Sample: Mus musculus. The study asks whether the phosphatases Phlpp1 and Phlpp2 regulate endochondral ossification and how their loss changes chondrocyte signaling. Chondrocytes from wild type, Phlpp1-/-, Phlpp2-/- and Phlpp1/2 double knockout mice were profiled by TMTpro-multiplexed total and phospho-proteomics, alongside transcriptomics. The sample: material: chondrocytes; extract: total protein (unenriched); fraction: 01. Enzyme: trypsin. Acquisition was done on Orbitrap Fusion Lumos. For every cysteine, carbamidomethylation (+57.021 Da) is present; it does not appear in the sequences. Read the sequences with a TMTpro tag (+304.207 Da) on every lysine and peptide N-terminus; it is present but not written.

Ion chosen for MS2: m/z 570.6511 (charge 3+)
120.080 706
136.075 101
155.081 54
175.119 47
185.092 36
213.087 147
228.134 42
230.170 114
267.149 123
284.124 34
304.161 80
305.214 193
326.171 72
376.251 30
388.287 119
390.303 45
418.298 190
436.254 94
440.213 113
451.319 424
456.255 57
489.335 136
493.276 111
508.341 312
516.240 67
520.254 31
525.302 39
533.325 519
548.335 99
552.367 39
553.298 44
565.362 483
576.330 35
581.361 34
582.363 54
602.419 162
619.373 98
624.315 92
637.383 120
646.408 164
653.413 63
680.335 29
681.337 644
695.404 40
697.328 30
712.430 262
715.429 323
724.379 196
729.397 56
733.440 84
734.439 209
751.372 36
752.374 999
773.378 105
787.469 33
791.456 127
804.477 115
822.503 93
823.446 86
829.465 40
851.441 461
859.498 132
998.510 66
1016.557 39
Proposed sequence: MGMGAVFFNK
Chance of being right: 99%
Modifications: only the fixed ones
Precursor error: +1.4 ppm
Intensity explained: 53%
Order not fixed by the main ion series: none
Fragment matches: {"752.37": "b5", "120.08": "imm(F)", "681.34": "b4", "565.36": "y2", "851.44": "b6", "451.32": "y1", "712.43": "y3", "724.38": "a5", "305.21": "tag ion", "859.50": "y4", "493.28": "b2", "548.34": "y2-NH3", "436.25": "b1", "624.32": "b3", "823.45": "a6", "998.51": "b7", "228.13": "internal GAV", "695.40": "y3-NH3"}